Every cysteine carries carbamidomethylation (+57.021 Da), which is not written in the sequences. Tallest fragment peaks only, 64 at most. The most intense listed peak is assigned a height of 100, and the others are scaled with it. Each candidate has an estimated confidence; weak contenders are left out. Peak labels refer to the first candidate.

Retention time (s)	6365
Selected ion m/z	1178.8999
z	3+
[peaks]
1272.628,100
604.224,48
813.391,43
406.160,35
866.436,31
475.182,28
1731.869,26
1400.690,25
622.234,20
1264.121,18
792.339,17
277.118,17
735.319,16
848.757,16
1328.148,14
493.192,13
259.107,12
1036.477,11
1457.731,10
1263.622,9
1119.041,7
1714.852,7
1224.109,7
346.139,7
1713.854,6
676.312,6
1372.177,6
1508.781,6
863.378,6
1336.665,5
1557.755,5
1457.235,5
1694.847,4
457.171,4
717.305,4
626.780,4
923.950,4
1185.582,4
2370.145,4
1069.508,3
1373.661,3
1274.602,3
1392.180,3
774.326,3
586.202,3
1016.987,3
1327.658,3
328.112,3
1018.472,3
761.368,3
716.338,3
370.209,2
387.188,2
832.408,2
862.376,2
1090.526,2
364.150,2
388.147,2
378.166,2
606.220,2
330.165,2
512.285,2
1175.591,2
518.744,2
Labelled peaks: [(1036.477, "y8"), (518.744, "y8(2+)"), (626.780, "y10(2+) +TD"), (676.312, "y11(2+) +V"), (761.368, "y13(2+) +GL"), (1731.869, "y15 +PL"), (866.436, "y15(2+)"), (923.950, "y16(2+) +D"), (1016.987, "y17(2+) +W"), (1090.526, "y18(2+) +F"), (1119.041, "y19(2+) +G"), (1224.109, "y21(2+) +PI"), (1272.628, "y22(2+) +P"), (1336.665, "y23(2+) +Q"), (1372.177, "y24(2+) +A"), (1400.690, "y25(2+) +G"), (1457.235, "y26(2+) +I"), (277.118, "b2 +(+42.01)-SF"), (406.160, "b3 +E"), (493.192, "b4 +S"), (622.234, "b5 +E"), (735.319, "b6 +I"), (792.339, "b7 +G"), (863.378, "b8 +A"), (832.408, "y6-H2O"), (1018.472, "y8-H2O"), (1713.854, "y15-H2O"), (1714.852, "y15-NH3"), (1263.622, "y22-H2O(2+)"), (1264.121, "y22-NH3(2+)"), (1327.658, "y23-H2O(2+)"), (1328.148, "y23-NH3(2+)"), (1392.180, "y25-NH3(2+)"), (259.107, "b2-H2O"), (388.147, "b3-H2O"), (475.182, "b4-H2O"), (604.224, "b5-H2O"), (717.305, "b6-H2O"), (774.326, "b7-H2O"), (378.166, "a3"), (330.165, "int. SEI"), (346.139, "int. FES-H2O"), (364.150, "int. FES"), (370.209, "int. IGAQ"), (387.188, "int. SEIG"), (512.285, "int. PPIGF"), (716.338, "int. PIGFWD"), (1457.731, "y26(2+) iso1")]
Interpretation: (+42.01)-SFESEIGAQPPIGFWDPLGLVTDADQERFDR
Certainty: 99%
Modified residues: acetylation on the N-terminus | Formula: C159H232N40O52 | Theoretical neutral mass: 3533.6739 Da | Explained intensity: 84% | Bond coverage: 18 of 30 | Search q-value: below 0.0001 | Organism: Ectocarpus siliculosus | Order taken from the database: S1-F2, P11-I12, P17-L18, G19-L20, T22-D23, A24-R31

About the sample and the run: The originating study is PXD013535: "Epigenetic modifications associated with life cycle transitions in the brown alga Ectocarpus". Species: Ectocarpus siliculosus. Experimental condition: strain: Ec32; material: histones from isolated nuclei; extract: acid-extracted histones, SDS-PAGE gel band, protease digest. Digest: trypsin. For these measurements the instrument was Q Exactive HF-X and fragmentation was done by HCD.